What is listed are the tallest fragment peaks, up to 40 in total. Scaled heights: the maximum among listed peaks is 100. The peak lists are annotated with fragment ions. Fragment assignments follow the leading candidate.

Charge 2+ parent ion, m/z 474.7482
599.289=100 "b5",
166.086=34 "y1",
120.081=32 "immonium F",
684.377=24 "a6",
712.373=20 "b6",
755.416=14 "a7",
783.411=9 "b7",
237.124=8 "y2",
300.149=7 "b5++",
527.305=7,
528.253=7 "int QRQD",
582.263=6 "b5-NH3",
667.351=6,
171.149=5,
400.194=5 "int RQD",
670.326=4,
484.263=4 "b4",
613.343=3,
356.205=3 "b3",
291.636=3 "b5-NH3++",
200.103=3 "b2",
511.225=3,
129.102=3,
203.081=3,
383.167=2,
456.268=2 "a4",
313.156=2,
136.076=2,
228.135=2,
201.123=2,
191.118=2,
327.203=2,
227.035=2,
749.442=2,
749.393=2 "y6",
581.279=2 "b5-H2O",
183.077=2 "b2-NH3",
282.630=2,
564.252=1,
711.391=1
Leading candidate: AQRQDIAF [99%]
Modifications: none
Theoretical neutral mass: 947.4825 Da
Precursor mass error: -0.7 ppm
Intensity explained: 84%
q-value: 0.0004
Observed mass: 947.482 Da

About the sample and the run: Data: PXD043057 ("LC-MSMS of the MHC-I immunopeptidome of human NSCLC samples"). Source species: Homo sapiens. The sample: material: lung tumor tissue; clinical group: non-small cell lung carcinoma; extract: MHC class I immunoprecipitation (W6/32), eluted peptides. Data were acquired on peptides that had not been treated with a protease. Instrument | orbitrap.